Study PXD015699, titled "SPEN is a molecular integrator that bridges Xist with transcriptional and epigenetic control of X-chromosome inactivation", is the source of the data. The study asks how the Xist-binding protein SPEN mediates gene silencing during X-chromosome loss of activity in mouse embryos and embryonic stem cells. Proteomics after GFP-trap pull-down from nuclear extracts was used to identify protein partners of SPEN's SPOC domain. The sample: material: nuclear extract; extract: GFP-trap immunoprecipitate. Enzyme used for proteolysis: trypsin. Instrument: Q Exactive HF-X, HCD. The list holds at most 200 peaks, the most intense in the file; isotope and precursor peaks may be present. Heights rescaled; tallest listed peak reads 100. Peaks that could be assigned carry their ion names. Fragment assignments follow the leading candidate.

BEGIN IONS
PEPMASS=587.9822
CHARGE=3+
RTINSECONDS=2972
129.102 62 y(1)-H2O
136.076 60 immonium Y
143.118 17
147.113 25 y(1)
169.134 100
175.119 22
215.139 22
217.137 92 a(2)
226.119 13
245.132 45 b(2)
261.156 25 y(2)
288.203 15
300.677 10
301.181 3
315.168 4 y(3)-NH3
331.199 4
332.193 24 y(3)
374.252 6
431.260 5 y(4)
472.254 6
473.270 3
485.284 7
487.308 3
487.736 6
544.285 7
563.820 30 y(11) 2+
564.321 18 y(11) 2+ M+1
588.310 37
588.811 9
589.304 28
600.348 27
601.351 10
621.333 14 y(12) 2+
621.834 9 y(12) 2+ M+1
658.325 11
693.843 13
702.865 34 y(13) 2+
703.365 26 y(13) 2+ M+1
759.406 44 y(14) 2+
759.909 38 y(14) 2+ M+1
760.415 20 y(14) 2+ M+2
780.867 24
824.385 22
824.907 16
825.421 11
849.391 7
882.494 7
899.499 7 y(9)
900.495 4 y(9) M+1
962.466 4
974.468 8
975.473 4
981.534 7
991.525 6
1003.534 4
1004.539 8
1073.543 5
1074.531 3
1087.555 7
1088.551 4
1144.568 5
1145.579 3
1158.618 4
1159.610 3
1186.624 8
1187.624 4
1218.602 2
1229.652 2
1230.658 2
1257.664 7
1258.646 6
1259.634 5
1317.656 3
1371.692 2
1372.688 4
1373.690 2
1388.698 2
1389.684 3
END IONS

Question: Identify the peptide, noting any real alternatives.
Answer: LMIYDARPSVNAVANK
Conf.: firm